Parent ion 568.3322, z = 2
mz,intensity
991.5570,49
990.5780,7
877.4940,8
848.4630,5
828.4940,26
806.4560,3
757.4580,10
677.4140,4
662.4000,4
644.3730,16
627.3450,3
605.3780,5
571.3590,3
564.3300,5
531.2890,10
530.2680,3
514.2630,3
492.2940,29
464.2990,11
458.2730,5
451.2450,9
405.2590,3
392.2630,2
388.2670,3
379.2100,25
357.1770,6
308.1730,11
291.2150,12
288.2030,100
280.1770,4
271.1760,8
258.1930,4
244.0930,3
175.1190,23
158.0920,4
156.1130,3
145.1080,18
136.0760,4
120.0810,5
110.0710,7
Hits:
#1 [iTRAQ4plex]-YAIIGADLR (99%)
Modified residues: an iTRAQ 4-plex tag on the N-terminus
Elemental formula: C49[13C]3H86N13[15N]O14
Monoisotopic mass: 1134.6519 Da
Share of listed intensity explained: 71%
Bond coverage: 7 of 8
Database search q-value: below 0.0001
Source protein: Leucine carboxyl methyltransferase 1 (Lcmt1, A2RTH5)
Protein's organism: Mus musculus
Neutral mass: 1134.650 Da
Order not shown by the fragments: A6-D7
Fragment ions: 175.12 = y1; 288.20 = y2; 531.29 = y5; 644.37 = y6; 757.46 = y7; 828.49 = y8; 308.17 = b1; 379.21 = b2; 492.29 = b3; 605.38 = b4; 662.40 = b5; 848.46 = b7; 158.09 = y1-17; 271.18 = y2-17; 514.26 = y5-17; 627.35 = y6-17; 280.18 = a1; 464.30 = a3; 244.09 = int. GAD; 357.18 = int. IGAD; 136.08 = imm(Y); 145.11 = intact tag

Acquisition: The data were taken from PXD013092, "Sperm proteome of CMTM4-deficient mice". The sample was obtained from Mus musculus. The sample: material: sperm; itraq mix: Cmtm4 knockout and wild type. Digestion protease: trypsin. Spectra from Q Exactive.